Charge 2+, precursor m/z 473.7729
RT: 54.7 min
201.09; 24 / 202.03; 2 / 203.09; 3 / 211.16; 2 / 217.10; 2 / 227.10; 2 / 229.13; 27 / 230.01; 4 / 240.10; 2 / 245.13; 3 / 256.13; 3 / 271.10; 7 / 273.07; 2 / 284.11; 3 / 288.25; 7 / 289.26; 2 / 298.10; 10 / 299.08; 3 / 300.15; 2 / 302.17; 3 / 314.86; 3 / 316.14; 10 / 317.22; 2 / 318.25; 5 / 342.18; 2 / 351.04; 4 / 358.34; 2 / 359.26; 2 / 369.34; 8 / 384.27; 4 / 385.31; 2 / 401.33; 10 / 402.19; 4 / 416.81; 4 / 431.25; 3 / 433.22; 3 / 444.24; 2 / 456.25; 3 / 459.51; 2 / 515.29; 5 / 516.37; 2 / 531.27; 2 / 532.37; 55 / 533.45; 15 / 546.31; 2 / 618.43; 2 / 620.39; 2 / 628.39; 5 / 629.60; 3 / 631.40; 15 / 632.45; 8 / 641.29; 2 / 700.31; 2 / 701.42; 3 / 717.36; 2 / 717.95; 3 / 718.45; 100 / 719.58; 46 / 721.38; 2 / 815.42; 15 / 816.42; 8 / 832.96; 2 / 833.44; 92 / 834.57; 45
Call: IDSVMLLR
Estimated probability: 99%
Chemical formula: C41H75N11O12S | Theoretical neutral mass: 945.5317 Da | Precursor error: -0.5 ppm | Explained intensity: 79% | Cleavages seen: 5 of 7 | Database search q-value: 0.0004 | Precursor neutral mass: 945.531 Da | Residues whose order the peaks leave open: L6-R8
Fragment matches:
201.09,a2
211.16,b2-H2O
229.13,b2
298.10,b3-H2O
316.14,b3
384.27,y3-NH3
401.33,y3
515.29,y4-NH3
516.37,y4-NH3 M+1
532.37,y4
533.45,y4 M+1
546.31,b5
631.40,y5
632.45,y5 M+1
701.42,y6-NH3
718.45,y6
719.58,y6 M+1
815.42,y7-H2O
833.44,y7
834.57,y7 M+1

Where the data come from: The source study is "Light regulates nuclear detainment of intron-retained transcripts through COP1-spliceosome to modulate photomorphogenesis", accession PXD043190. In terms of species, the sample is from Arabidopsis thaliana. Sample conditions: genotype: DCS6 overexpression (YFP tag); treatment: immunoprecipitation bait DCS6 (YFP tag). Peptides were generated by digestion with trypsin. MS2 spectra: HCD, acquired on Orbitrap Fusion. Fragment tolerance: 0.5 m/z.